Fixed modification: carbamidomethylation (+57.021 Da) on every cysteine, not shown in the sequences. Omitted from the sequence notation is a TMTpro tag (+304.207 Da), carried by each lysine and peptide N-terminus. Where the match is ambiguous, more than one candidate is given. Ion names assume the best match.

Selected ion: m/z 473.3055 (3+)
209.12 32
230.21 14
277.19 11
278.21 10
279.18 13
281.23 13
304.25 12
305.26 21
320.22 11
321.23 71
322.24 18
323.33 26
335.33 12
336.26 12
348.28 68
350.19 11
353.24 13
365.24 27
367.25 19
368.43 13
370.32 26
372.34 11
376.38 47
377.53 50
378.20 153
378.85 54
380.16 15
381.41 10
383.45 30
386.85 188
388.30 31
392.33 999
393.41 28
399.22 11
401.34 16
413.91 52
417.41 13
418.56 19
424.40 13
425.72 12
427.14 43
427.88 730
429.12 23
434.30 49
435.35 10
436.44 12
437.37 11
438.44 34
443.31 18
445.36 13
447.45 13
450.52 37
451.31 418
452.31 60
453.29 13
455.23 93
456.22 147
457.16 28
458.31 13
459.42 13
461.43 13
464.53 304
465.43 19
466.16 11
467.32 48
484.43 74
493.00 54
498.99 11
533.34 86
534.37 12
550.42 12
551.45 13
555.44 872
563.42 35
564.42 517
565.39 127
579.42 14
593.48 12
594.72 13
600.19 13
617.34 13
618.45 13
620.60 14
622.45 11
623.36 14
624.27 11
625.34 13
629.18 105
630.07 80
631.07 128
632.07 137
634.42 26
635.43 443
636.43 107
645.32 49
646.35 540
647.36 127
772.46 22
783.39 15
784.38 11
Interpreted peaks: 451.31 -> y_1 +K | 564.42 -> y_2 +L | 635.43 -> y_3 +A | 772.46 -> y_4 +H | 386.85 -> y_4++ | 493.00 -> y_6++ +VL | 533.34 -> b_2 +EV | 646.35 -> b_3 +L | 392.33 -> b_4++ +H | 427.88 -> b_5++ +A | 378.20 -> y_4-NH3++ or y_4-H2O++ | 452.31 -> y_1 13C | 534.37 -> b_2 13C | 565.39 -> y_2 13C | 636.43 -> y_3 13C | 647.36 -> b_3 13C
Assignment: EVLHALK
Confidence: very strong, 99%
Other candidates: none
Modifications: only the fixed ones; Calculated monoisotopic mass: 1416.8950 Da; Precursor error: -0.2 ppm; Matched intensity: 56%; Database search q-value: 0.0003; Source protein: m-AAA protease-interacting protein 1, mitochondrial (MAIP1, Q8WWC4); Position in protein: 174-180; Measured neutral mass: 1416.895 Da

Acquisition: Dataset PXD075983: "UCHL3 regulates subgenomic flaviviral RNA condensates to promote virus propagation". Organism: Homo sapiens. The sample: strain: HEK293; material: streptavidin pulldown of cell lysate; extract: biotinylated proteins (BASU proximity labelling, streptavidin enrichment); mixed conditions: ZIKV sfRNA-BoxB or control RNA motif, Zika virus or mock infection. Cleaved with trypsin. Instrument: Q Exactive HF (fragmentation by CID). Fragment m/z values are accurate only to about 0.5.